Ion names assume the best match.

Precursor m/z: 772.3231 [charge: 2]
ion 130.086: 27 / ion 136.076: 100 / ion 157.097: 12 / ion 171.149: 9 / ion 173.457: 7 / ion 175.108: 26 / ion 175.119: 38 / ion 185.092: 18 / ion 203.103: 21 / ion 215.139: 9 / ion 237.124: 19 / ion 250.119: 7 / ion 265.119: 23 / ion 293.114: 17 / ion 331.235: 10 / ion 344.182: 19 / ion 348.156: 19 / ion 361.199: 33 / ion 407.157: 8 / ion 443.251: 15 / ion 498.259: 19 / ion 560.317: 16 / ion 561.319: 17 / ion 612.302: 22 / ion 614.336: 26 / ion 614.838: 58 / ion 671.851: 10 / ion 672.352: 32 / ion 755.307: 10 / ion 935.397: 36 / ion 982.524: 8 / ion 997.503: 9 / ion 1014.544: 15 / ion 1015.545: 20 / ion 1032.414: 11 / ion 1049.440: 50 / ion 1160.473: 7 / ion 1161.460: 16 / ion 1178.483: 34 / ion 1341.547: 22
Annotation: 136.076 is imm Y, 175.108 is a2, 175.119 is y1, 185.092 is b2-H2O, 203.103 is b2, 237.124 is int. TY-CO, 265.119 is int. TY, 293.114 is int. YE, 348.156 is b3-H2O, 361.199 is y2, 407.157 is int. YEN, 498.259 is y3, 612.302 is y4, 755.307 is y5-NH3, 935.397 is y6, 1032.414 is y7-NH3, 1049.440 is y7, 1160.473 is y8-H2O, 1161.460 is y8-NH3, 1178.483 is y8, 1341.547 is y9
ID: TTYENYC[+57.0215]NHWR
ID confidence: firm
Mass error: +0.4 ppm
Bond coverage: 8 of 10
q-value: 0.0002
Species: Fusobacterium nucleatum

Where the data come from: Source organism: Fusobacterium nucleatum subsp. nucleatum ATCC 23726. Proteolysis was carried out with trypsin. Spectra were acquired by HCD fragmentation; the instrument was Orbitrap Fusion.